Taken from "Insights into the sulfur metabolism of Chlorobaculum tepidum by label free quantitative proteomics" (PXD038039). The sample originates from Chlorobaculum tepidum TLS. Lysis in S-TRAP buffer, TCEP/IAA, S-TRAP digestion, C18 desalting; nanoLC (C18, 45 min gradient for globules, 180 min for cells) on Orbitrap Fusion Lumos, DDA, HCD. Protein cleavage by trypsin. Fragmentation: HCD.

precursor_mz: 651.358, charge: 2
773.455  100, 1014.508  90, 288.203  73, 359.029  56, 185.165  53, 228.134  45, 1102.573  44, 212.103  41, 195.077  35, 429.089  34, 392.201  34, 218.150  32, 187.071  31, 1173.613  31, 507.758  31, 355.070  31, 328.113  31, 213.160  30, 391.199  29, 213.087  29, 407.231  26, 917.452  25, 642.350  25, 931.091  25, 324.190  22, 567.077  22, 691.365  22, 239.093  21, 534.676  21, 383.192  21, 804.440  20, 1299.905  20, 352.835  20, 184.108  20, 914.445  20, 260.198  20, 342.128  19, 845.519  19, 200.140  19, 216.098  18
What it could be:
* KATEQLIDDIR (85%)
Modified residues: none
Elemental formula: C55H96N16O20
Share of listed intensity explained: 24%
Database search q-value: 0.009
Taxon: Chlorobaculum tepidum
Measured neutral mass: 1300.701 Da
Order taken from the database: T3-D9, I10-R11
Peak identities:
- 200.140: b2
- 288.203: y2
- 507.758: b9^2
- 642.350: prec-H2O^2
- 1014.508: b9
- 1102.573: y9
- 1173.613: y10